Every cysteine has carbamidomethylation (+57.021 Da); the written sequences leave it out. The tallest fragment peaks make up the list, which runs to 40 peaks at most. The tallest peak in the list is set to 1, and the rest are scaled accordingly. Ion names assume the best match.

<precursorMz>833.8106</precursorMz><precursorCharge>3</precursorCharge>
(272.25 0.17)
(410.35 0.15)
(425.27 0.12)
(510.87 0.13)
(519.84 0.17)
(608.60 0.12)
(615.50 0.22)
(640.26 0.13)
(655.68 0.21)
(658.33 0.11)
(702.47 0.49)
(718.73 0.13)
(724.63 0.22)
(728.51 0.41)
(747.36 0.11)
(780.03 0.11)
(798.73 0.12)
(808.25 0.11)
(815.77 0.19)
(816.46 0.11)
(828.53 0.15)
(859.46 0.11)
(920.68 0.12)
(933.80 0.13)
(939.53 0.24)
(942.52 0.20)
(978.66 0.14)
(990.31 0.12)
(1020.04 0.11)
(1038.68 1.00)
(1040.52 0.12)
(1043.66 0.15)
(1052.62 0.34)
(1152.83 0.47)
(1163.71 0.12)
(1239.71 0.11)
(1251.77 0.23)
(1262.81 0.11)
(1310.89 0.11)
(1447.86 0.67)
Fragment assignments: y2 +PR = 272.25 | y5 +TIE = 615.50 | y6 +L = 728.51 | y9 +PNV = 1038.68 | y9 2+ = 519.84 | y10 +N = 1152.83 | y11 +V = 1251.77 | y13 +PV = 1447.86 | y13 2+ = 724.63 | b7 = 658.33 | b10 +PAL = 939.53 | b11 +L = 1052.62 | b16 2+ = 780.03 | b5-H2O = 410.35
Putative IDs: {"AGVTVETPALLPVVNPNVLTIEPR": 0.90}
Formula: C113H191N29O34
Intensity explained: 54%
Cleavages seen: 10 of 23
Neutral mass: 2498.410 Da

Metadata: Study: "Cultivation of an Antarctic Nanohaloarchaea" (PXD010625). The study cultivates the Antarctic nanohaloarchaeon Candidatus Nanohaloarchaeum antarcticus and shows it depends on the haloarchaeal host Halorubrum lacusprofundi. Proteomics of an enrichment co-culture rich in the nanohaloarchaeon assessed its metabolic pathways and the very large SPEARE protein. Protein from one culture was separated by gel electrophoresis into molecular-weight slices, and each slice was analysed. The sample: run type: fraction series; organism: Candidatus Nanohaloarchaeum antarcticus with Halorubrum lacusprofundi (enrichment co-culture); material: cells (whole cell protein extract); extract: SDS-PAGE gel slice, in-gel trypsin digest; fraction: gel slice 95-175 kDa. The protein sample was treated with trypsin for digestion. The data come from Orbitrap Fusion Lumos. Fragment m/z values are accurate only to about 0.5.